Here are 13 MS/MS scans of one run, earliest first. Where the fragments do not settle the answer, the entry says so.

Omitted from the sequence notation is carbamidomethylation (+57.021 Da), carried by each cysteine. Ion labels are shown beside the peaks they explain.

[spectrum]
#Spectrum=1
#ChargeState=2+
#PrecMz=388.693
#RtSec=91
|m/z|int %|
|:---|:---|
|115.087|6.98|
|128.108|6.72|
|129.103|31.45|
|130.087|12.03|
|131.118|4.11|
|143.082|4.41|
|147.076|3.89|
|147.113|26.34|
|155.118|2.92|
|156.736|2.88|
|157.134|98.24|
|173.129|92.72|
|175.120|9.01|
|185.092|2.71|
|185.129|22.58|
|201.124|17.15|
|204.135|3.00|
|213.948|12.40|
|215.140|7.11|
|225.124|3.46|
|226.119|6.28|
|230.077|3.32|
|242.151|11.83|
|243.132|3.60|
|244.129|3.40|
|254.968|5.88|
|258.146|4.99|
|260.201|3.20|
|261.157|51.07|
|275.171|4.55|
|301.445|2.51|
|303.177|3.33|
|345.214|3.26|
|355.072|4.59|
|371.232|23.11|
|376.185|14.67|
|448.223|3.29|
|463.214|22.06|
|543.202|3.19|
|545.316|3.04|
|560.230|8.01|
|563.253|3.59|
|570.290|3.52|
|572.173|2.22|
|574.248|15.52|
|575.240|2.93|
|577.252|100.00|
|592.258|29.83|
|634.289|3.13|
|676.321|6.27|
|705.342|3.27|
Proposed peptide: unassigned

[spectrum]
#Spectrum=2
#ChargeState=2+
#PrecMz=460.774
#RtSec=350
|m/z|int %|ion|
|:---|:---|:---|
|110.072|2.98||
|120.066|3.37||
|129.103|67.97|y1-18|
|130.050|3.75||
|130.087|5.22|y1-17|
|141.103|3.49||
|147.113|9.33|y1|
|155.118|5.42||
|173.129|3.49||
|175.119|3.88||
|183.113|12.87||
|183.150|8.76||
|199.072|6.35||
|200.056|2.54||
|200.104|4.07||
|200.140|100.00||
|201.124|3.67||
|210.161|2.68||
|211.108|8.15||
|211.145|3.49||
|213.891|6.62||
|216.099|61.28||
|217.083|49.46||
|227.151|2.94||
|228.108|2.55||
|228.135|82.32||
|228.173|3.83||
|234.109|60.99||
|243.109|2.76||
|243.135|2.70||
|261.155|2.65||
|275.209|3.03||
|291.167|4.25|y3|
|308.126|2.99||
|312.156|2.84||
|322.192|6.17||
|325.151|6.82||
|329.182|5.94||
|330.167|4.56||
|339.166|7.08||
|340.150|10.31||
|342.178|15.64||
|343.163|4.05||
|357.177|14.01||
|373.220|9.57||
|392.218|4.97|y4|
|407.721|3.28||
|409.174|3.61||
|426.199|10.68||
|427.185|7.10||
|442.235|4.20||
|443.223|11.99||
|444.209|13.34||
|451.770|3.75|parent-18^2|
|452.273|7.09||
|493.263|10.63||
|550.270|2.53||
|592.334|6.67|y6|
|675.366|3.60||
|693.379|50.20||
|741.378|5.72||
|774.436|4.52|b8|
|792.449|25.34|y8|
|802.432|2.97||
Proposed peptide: KISSLTGSK
Reliability: 0.70

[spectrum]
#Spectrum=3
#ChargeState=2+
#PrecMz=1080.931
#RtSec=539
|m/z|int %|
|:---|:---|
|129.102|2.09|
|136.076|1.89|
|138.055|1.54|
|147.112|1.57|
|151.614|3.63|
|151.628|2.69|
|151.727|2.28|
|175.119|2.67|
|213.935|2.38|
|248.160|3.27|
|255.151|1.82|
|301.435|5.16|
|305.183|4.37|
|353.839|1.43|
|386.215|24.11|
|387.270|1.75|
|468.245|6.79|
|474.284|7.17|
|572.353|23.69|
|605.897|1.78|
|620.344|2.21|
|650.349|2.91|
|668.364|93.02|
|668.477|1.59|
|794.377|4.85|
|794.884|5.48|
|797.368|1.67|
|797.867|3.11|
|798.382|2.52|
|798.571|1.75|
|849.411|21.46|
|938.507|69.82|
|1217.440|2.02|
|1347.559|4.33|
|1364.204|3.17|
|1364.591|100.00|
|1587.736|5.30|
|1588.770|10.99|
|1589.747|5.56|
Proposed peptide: no peptide assigned

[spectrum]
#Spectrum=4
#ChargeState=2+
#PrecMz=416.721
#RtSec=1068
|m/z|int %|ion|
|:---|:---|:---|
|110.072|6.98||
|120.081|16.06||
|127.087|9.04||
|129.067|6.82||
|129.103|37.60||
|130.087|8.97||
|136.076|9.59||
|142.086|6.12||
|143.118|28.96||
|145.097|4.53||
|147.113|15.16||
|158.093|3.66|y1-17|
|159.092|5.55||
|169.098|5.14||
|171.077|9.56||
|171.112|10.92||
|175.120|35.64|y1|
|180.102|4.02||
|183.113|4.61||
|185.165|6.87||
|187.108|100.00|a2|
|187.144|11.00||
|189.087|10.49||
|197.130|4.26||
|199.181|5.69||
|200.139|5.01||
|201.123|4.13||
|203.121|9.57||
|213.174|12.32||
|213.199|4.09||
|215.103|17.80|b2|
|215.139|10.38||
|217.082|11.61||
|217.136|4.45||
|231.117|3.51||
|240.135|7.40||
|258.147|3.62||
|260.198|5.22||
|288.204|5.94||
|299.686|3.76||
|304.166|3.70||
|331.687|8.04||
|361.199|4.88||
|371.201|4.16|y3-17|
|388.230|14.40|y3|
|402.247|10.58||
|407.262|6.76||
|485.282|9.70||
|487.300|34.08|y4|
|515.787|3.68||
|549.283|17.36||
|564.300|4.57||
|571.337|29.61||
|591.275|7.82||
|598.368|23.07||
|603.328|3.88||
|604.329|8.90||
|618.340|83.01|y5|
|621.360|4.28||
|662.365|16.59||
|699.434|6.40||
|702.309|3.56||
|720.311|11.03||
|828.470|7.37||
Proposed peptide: DVMVNVR
Reliability: 0.65

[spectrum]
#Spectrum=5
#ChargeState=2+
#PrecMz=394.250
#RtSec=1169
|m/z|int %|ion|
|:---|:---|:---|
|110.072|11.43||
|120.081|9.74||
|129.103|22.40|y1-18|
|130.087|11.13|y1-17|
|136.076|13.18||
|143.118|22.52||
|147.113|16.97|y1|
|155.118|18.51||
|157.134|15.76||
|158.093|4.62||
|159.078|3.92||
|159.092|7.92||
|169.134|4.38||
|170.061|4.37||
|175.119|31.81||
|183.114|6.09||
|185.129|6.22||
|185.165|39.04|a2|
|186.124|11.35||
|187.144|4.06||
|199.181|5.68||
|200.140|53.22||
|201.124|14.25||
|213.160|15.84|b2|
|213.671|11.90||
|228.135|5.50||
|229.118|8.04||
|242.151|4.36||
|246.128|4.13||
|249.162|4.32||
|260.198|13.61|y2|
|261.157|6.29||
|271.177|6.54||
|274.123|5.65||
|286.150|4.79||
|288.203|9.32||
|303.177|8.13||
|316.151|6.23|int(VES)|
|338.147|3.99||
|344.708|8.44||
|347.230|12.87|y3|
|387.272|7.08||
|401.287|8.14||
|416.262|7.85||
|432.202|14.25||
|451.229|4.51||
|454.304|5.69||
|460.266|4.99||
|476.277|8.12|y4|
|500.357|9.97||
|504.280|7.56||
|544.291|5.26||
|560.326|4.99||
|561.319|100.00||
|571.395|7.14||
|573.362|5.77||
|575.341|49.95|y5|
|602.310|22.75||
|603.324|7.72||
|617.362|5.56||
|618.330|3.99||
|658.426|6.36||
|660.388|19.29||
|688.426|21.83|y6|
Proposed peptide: VLVESLK
Reliability: 0.95
Mods: none
Theoretical neutral mass: 786.4851 Da
Bond coverage: 6 of 6
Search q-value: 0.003
Residues whose order the peaks leave open: none

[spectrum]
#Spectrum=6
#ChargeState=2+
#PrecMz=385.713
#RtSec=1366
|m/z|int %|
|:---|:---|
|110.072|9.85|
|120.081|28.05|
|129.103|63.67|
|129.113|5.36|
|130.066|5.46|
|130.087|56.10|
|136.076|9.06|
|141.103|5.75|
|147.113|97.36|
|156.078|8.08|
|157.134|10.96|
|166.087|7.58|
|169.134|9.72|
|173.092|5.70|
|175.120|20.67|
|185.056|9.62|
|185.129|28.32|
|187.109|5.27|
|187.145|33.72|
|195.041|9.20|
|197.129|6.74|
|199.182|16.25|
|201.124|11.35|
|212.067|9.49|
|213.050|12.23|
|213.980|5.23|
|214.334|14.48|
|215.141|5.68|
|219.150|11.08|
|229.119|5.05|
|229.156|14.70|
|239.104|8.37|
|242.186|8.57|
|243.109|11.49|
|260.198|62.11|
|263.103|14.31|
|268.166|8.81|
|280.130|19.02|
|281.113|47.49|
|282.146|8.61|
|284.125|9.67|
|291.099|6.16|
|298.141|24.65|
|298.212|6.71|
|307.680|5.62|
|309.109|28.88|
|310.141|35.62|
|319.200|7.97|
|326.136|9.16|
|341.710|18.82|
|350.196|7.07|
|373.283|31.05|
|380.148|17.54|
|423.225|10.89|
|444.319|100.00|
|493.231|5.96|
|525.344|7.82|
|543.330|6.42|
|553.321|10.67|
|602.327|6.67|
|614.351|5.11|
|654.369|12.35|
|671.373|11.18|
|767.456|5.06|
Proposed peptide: no reliable match

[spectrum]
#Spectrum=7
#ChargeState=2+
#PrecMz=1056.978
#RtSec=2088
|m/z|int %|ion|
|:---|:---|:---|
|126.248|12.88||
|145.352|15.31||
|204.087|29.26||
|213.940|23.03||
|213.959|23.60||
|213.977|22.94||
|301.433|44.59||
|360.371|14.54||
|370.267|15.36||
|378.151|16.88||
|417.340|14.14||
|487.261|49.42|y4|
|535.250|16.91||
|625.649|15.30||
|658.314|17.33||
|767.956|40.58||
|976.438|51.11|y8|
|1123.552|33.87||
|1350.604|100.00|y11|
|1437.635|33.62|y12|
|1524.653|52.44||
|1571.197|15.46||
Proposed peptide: TSTGELSSPNYPDNYPTNR
Reliability: 0.90
Mods: none
Theoretical neutral mass: 2111.9396 Da
Bond coverage: 4 of 18
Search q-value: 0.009
Species: Danio rerio
Residues whose order the peaks leave open: T1-S7, P9-Y11, P12-Y15, P16-R19

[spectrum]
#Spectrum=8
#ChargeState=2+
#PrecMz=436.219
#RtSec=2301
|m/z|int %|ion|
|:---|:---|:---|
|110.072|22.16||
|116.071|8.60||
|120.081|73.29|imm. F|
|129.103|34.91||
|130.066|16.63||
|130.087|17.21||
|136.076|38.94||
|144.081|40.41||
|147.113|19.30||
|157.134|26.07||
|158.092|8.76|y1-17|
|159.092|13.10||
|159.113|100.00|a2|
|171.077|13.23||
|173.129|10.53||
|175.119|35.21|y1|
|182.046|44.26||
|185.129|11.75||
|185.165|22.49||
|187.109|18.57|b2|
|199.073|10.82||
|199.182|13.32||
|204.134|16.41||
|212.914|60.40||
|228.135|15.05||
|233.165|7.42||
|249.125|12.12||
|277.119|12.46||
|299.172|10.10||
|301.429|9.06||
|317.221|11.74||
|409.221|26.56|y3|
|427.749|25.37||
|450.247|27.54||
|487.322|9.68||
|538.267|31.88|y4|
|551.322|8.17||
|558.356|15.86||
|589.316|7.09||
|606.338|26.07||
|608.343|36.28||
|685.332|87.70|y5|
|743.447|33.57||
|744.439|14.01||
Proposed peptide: SVFEFSR
Reliability: 0.55

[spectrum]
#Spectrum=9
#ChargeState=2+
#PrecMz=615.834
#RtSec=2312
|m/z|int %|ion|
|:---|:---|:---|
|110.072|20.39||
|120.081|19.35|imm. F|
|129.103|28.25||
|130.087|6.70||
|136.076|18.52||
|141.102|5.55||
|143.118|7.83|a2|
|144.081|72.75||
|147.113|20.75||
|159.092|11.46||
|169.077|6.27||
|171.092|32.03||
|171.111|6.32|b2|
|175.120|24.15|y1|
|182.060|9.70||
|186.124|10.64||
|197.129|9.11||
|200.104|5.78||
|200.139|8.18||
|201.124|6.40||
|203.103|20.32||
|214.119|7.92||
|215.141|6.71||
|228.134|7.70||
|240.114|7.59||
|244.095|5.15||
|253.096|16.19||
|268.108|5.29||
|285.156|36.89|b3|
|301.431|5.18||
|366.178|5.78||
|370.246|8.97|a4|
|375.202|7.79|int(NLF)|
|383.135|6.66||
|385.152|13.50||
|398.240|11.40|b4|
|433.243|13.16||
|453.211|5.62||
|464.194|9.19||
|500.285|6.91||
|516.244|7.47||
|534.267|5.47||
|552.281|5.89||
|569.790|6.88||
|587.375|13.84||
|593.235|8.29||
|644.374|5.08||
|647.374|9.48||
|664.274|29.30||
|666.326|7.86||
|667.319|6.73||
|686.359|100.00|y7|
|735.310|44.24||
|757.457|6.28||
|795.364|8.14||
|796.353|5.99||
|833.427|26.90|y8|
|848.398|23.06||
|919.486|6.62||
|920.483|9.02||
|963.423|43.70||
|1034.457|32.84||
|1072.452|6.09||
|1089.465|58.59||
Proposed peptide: AVNLFPAGTNAR
Reliability: 0.70
Another precursor seems to contribute: HDLSVNEEGSQTISAQK, charge 3, m/z 614.97; its peaks: 147.113 (y1), 366.178 (b3), 433.243 (y4), 453.211 (b4), 552.281 (b5), 647.374 (y6), 666.326 (b6), 795.364 (b7), 919.486 (y9)

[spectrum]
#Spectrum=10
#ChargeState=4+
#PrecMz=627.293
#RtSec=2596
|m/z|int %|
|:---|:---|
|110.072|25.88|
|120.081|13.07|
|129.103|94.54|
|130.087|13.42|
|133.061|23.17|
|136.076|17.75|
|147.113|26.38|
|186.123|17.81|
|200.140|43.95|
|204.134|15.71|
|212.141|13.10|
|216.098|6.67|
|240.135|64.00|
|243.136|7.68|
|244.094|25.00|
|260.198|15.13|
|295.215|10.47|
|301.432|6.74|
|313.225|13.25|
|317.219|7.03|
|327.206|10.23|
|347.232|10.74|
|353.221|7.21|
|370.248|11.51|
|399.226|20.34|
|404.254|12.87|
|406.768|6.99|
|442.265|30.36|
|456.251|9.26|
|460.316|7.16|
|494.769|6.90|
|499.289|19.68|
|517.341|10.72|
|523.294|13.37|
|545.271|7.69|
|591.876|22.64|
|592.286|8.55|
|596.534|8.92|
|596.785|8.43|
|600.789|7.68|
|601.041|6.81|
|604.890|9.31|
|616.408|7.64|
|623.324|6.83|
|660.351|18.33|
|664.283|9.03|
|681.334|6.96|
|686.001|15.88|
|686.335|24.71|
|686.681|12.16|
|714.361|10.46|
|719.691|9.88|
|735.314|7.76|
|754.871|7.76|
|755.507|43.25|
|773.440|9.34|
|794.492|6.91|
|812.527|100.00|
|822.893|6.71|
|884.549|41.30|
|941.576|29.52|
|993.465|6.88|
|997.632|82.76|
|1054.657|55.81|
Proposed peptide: no confident match

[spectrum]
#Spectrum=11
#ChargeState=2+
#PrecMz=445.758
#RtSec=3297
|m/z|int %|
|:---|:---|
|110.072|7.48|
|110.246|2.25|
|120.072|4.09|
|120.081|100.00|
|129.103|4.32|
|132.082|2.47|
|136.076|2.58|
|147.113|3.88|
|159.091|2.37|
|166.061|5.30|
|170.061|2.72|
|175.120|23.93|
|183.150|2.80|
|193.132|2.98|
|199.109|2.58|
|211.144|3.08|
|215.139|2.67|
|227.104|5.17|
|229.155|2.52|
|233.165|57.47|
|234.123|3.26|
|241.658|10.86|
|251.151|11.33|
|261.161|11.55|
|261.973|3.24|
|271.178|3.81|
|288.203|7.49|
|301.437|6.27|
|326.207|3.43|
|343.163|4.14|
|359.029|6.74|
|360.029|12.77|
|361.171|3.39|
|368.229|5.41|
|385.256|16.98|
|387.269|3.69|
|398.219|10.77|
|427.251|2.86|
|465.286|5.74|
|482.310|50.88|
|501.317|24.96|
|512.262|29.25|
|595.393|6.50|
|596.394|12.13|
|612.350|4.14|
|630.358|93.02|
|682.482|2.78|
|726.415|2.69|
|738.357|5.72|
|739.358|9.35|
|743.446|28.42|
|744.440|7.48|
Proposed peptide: unknown
Part of the spectrum fits: IHFNPELPPLR, charge 3, m/z 444.92; its peaks: 175.120 (y1), 251.151 (b2), 288.203 (y2), 385.256 (y3), 398.219 (b3), 482.310 (y4), 512.262 (b4), 595.393 (y5), 738.357 (b6)

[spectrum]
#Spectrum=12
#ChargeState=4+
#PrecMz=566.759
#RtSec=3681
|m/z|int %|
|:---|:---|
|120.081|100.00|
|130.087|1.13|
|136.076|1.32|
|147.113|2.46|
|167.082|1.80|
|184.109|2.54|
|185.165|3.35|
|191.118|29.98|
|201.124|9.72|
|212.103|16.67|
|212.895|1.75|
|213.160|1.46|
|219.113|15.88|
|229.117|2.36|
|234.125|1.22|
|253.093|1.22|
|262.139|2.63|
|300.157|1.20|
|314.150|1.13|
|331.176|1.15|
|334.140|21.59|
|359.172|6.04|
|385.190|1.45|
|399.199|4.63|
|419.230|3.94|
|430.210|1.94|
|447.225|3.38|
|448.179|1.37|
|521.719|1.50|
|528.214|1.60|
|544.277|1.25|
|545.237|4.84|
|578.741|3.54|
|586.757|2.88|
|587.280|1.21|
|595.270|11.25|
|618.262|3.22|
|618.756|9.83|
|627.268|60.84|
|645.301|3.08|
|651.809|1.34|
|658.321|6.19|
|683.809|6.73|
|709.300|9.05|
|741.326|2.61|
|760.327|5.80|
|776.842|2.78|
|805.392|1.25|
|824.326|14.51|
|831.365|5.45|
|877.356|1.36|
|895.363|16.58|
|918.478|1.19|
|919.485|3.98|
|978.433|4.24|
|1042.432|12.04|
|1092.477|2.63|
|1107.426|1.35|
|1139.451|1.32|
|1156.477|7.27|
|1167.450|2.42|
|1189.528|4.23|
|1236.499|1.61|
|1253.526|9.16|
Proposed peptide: no reliable match
Part of the spectrum fits: FADLPNFADYM(ox)HDK, charge 3, m/z 567.25; its peaks: 147.113 (y1), 219.113 (b2), 262.139 (y2), 334.140 (b3), 399.199 (y3), 447.225 (b4), 544.277 (b5), 658.321 (b6), 709.300 (y5), 805.392 (b7), 824.326 (y6), 895.363 (y7), 1042.432 (y8), 1156.477 (y9), 1253.526 (y10)

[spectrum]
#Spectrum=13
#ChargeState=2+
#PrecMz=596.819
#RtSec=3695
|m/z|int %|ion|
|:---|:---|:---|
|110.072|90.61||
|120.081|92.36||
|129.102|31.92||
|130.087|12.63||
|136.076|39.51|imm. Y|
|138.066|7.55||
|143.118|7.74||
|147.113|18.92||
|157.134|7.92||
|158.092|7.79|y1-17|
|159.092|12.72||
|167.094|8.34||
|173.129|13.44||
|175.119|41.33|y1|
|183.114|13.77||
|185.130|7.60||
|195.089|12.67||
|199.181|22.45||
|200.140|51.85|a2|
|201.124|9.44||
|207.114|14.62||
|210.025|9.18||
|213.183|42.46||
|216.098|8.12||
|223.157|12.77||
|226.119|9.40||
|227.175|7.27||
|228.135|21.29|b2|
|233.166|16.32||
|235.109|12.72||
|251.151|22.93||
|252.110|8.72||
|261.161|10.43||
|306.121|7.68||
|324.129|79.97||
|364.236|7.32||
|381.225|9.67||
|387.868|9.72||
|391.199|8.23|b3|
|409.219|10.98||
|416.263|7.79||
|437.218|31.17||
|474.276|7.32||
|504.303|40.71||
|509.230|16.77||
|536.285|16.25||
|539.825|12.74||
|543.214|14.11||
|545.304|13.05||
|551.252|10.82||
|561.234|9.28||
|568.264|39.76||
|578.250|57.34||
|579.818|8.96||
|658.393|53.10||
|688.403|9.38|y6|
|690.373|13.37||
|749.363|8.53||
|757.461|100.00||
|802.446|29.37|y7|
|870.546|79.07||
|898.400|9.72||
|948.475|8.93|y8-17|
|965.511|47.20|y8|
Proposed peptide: NLYNTLLADR
Reliability: 0.85
Mods: none
Theoretical neutral mass: 1191.6248 Da
Bond coverage: 4 of 9
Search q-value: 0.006
Species: Danio rerio
Residues whose order the peaks leave open: N1-L2, T5-D9

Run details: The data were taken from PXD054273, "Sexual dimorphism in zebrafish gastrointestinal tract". Origin (species): Danio rerio. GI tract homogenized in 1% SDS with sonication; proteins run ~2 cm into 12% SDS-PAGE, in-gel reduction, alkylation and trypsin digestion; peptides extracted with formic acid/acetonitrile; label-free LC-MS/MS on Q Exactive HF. Recorded for this sample: material: gastrointestinal tract. Peptides were generated by digestion with trypsin. Instrument: Q Exactive HF, HCD.